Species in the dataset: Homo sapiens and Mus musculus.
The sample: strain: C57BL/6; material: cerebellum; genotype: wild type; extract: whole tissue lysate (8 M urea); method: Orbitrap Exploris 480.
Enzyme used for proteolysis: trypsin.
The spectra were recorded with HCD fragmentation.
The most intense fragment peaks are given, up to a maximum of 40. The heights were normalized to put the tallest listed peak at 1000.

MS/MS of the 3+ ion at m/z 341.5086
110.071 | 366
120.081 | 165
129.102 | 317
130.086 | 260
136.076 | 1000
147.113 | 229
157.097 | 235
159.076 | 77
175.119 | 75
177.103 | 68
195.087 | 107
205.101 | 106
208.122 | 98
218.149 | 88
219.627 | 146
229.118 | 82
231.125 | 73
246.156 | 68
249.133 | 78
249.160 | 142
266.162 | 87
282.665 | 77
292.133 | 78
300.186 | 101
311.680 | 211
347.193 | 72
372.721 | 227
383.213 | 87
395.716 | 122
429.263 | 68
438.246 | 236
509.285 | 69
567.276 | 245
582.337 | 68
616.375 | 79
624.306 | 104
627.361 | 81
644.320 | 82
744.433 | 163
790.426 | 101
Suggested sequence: TMGCIRVDK, low, 60%
Interpreted peaks: 147.11 = y1+, 790.43 = y7+, 395.72 = y7++, 129.10 = y1-H2O+, 130.09 = y1-NH3+, 205.10 = a2+